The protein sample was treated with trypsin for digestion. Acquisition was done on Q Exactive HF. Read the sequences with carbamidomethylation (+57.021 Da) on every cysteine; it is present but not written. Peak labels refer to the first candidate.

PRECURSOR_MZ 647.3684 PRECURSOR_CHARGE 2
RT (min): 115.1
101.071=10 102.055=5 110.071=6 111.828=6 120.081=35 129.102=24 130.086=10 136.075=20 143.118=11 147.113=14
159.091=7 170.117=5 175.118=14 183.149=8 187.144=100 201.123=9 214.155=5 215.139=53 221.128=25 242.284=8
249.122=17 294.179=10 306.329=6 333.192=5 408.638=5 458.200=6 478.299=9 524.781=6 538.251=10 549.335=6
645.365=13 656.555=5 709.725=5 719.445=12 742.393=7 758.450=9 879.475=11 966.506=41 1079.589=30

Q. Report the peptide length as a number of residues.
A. Number of residues: 12.

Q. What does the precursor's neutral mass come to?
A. Neutral mass: 1292.722 Da; formula: (m/z − 1.00728) × 2.

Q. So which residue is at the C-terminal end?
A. Lysine, K.

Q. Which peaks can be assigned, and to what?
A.
120.081,immonium F
129.102,y1-H2O
130.086,y1-NH3
147.113,y1
187.144,a2
201.123,internal IS
215.139,b2
294.179,y2
478.299,y4
549.335,y5
719.445,y7
879.475,y8
966.506,y9
1079.589,y10

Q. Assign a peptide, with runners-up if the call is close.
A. TIISCGLAALFK
Confidence: secure, 99%
Alternative assignments: none

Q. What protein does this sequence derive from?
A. ATP-dependent dethiobiotin synthetase BioD (bioD, A0ABM5M052), residues 16 to 27.

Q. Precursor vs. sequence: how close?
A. Theoretical m/z 647.3654; mass error +4.6 ppm.

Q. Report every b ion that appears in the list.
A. b2.